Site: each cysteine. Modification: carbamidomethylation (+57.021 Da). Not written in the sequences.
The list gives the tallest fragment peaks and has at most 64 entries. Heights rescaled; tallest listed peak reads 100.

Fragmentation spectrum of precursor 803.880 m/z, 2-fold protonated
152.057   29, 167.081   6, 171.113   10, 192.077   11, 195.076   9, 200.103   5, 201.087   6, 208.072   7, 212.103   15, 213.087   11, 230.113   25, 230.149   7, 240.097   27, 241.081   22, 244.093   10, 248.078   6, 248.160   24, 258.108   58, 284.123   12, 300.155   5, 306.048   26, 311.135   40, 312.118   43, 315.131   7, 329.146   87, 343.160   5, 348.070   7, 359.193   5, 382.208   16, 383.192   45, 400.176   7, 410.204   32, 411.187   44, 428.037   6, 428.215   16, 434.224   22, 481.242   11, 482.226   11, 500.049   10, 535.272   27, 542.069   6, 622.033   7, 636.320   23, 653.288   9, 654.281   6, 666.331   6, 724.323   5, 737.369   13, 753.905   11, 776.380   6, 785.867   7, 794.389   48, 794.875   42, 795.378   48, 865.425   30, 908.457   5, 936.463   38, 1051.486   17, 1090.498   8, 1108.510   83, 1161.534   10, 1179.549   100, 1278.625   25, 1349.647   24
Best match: QEAVAGDAAGTTTGETK
Reliability: 0.99
Modifications: none; Elemental formula: C64H107N19O29; Calculated monoisotopic mass: 1605.7482 Da; Explained intensity: 80%; Bonds covered: 13 of 16; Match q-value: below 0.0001; Protein match: DNA-binding response regulator ChvI (chvI, Q5LVJ1); Protein positions: 119-135; Neutral mass: 1605.745 Da; Residues the ladder does not order: Q1-E2, G14-E15, T16-K17
Assignments: 171.113: internal-AV, 200.103: internal-AAG, 201.087: internal-EA, 230.113: a2, 230.149: y2-H2O, 240.097: b2-H2O, 241.081: b2-NH3, 244.093: internal-AGD, 248.160: y2, 258.108: b2, 300.155: internal-EAV, 311.135: b3-H2O, 312.118: b3-NH3, 315.131: internal-AGDA, 329.146: b3, 343.160: internal-VAGD, 359.193: y3-H2O, 410.204: b4-H2O, 411.187: b4-NH3, 428.215: b4, 434.224: y4, 481.242: b5-H2O, 482.226: b5-NH3, 535.272: y5, 636.320: y6, 653.288: b7-H2O, 666.331: y15-H2O^2, 724.323: b8-H2O, 737.369: y7, 776.380: y8-H2O, 794.389: y8, 794.875: parent-H2O^2, 795.378: parent-H2O^2 M+1, 865.425: y9, 936.463: y10, 1051.486: y11, 1090.498: y12-H2O, 1108.510: y12, 1161.534: y13-H2O, 1179.549: y13, 1278.625: y14, 1349.647: y15

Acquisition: The study covers Alteromonas macleodii and Ruegeria pomeroyi DSS-3. Conditions of this sample: strain: DSS-3; material: cells; medium: glucose + acetate. The peptides come from proteins digested with trypsin. Which instrument? Orbitrap Fusion.